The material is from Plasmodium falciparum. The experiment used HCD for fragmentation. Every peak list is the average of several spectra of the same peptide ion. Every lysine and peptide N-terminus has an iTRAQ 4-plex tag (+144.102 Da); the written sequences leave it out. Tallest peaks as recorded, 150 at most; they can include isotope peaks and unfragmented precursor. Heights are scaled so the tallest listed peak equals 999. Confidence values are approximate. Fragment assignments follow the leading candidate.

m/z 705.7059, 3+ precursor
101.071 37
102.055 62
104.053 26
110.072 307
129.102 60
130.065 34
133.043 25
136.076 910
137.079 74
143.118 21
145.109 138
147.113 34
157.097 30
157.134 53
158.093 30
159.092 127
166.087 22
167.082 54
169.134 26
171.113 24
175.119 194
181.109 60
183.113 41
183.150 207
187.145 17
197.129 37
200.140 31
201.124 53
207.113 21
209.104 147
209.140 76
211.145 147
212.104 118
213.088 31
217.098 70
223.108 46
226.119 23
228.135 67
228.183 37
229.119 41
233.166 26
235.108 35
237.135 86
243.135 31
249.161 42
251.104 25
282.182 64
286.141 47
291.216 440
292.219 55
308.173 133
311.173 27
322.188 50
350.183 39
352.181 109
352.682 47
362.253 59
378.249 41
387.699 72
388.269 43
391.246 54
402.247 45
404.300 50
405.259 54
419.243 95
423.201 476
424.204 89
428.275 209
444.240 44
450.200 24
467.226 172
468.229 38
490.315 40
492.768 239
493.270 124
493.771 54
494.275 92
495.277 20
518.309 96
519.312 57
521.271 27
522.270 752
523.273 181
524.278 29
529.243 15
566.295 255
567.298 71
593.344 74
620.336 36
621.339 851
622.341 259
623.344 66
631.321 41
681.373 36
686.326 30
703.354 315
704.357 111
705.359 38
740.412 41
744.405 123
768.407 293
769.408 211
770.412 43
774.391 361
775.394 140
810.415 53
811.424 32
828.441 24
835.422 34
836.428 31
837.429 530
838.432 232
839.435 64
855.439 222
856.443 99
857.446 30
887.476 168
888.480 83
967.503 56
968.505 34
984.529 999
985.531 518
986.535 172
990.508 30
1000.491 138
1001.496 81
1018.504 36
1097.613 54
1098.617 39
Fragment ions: 102.055 is Imm-E, 110.072 is Imm-H, 136.076 is Imm-Y, 137.079 is Imm-Y 13C, 145.109 is tag ion, 158.093 is y1-NH3, 175.119 is y1, 181.109 is int(AH-CO), 183.150 is int(LP-CO), 207.113 is int(FS-CO), 209.104 is int(AH), 209.140 is int(HV-CO), 211.145 is int(LP), 217.098 is int(FS-H2O), 223.108 is int(SY-CO), 235.108 is int(FS), 237.135 is int(HV), 251.104 is int(SY), 282.182 is int(PLA), 308.173 is b1, 322.188 is int(LAH), 352.181 is y5²⁺, 352.682 is y5²⁺ 13C, 387.699 is y6²⁺, 419.243 is int(PLAH), 423.201 is b2, 424.204 is b2 13C, 444.240 is y7²⁺, 450.200 is y3-NH3, 467.226 is y3, 468.229 is y3 13C, 492.768 is y8²⁺, 493.270 is y8²⁺ 13C, 493.771 is y8²⁺ 13C2, 518.309 is int(PLAHV), 519.312 is int(PLAHV) 13C, 522.270 is b3, 523.273 is b3 13C, 524.278 is b3 13C2, 529.243 is int(HVYE), 566.295 is y4, 567.298 is y4 13C, 593.344 is a4, 621.339 is b4, 622.341 is b4 13C, 623.344 is b4 13C2, 681.373 is int(PLAHVY), 686.326 is y5-NH3, 703.354 is y5, 704.357 is y5 13C, 705.359 is y5 13C2, 740.412 is a5, 768.407 is b5, 769.408 is b5 13C, 770.412 is b5 13C2, 774.391 is y6, 775.394 is y6 13C, 837.429 is b6-H2O, 838.432 is b6-H2O 13C, 839.435 is b6-H2O 13C2, 855.439 is b6, 856.443 is b6 13C, 857.446 is b6 13C2, 887.476 is y7, 888.480 is y7 13C, 967.503 is y8-NH3, 968.505 is y8-NH3 13C, 984.529 is y8, 985.531 is y8 13C, 986.535 is y8 13C2, 990.508 is a7, 1000.491 is b7-H2O, 1001.496 is b7-H2O 13C, 1018.504 is b7, 1097.613 is y9, 1098.617 is y9 13C
Putative peptide: YDVVFSYLPLAHVYER
Assignment confidence: 99%
Mods: only the fixed ones
Molecular formula: C99[13C]3H147N22[15N]O26
Monoisotopic mass: 2114.0959 Da
Bond coverage: 14 of 15